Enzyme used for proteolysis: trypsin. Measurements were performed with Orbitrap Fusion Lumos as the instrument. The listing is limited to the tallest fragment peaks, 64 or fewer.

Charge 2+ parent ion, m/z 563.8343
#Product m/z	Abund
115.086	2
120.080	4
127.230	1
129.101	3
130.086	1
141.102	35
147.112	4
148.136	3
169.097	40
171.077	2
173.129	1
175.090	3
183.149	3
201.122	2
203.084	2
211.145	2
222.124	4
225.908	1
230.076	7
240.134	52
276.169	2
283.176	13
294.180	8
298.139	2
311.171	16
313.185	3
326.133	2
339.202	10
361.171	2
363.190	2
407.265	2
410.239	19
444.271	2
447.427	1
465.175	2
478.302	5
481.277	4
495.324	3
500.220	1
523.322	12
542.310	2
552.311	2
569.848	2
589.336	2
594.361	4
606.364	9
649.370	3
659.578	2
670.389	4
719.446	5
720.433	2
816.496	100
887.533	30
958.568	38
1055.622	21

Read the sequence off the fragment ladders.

The precursor appears at m/z 563.8343 with charge 2+; its neutral mass is 1125.654 Da.

Beginning at water plus a proton (19.018), read the y ions from the C-terminus:
y1 147.112: +128.094 = K
y2 294.180: +147.068 = F
y3 407.265: +113.085 = L/I
y4 478.302: +71.037 = A
y5 606.364: +128.062 = Q
y6 719.446: +113.082 = L/I
y7 816.496: +97.050 = P
y8 887.533: +71.037 = A
y9 958.568: +71.035 = A
y10 1055.622: +97.054 = P
Spacing between the final y ion and MH+: 71.04 = A

b series, read from the N-terminus, beginning at a proton (1.007):
b2 169.097: +168.090 = tentatively A + P, order unknown
b3 240.134: +71.037 = A
b4 311.171: +71.037 = A
b? 649.370: +338.199 = a gap (residues unknown)

Matched to APAAPLQAIFK, 1125.655 Da calc. The ladders do not distinguish L from I.

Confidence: 0.99
Interpreted peaks:
| m/z | ion |
|---|---|
| 147.112 | y_1 |
| 294.180 | y_2 |
| 407.265 | y_3 |
| 478.302 | y_4 |
| 606.364 | y_5 |
| 719.446 | y_6 |
| 816.496 | y_7 |
| 887.533 | y_8 |
| 444.271 | y_8^2 |
| 958.568 | y_9 |
| 1055.622 | y_10 |
| 169.097 | b_2 |
| 240.134 | b_3 |
| 311.171 | b_4 |
| 649.370 | b_7 |
| 129.101 | y_1-18 |
| 130.086 | y_1-17 |
| 276.169 | y_2-18 |
| 589.336 | y_5-17 |
| 222.124 | b_3-18 |
| 141.102 | a_2 |
| 283.176 | a_4 |
| 183.149 | PL-28 internal |
| 211.145 | PL internal |
| 313.185 | LQA internal |
| 339.202 | PLQ internal |
| 410.239 | APLQ internal |
| 523.322 | PLQAI internal |
| 670.389 | PLQAIF internal |
| 120.080 | imm(F) |